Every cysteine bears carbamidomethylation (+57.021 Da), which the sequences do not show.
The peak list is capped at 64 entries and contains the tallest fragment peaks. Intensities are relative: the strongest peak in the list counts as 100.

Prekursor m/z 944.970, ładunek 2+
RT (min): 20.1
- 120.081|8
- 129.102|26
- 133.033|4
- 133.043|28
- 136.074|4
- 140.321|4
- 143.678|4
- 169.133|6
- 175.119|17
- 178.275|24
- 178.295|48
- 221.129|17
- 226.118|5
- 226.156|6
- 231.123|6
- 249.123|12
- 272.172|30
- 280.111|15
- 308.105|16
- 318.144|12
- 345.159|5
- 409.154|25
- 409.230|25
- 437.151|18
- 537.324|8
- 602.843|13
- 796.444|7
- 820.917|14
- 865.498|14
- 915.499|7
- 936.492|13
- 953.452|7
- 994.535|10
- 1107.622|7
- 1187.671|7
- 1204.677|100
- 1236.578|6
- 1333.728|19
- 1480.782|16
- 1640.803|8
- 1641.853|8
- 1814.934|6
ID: TFCFEPLESQIKHPR [99%]
Mods: only the fixed ones; Calculated mass: 1887.9302 Da; Bond coverage: 11 of 14; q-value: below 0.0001; Source protein: Ubiquitin-like modifier-activating enzyme 6 (Uba6, Q8C7R4); Species: Mus musculus
Fragment assignments: 175.119 y_1 +R; 272.172 y_2 +P; 409.230 y_3 +H; 537.324 y_4 +K; 865.498 y_7 +SQI; 994.535 y_8 +E; 1107.622 y_9 +L; 1204.677 y_10 +P; 602.843 y_10++; 1333.728 y_11 +E; 1480.782 y_12 +F; 1640.803 y_13 +C; 820.917 y_13++; 249.123 b_2 +TF; 409.154 b_3 +C; 221.129 a_2; 280.111 int FC-CO; 308.105 int FC; 437.151 int CFE; 120.081 immonium F; 133.043 immonium C(cam)

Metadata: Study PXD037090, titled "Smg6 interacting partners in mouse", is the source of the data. Sample organism: Mus musculus. Sample details: material: chromatoid body from testis; genotype: control (Smg6 floxed, Ngn3-Cre negative); extract: DDX4 immunoprecipitation (chromatoid body isolation). enzyme=trypsin. The fragmentation method was HCD, and the measurements were made on LTQ Orbitrap Elite.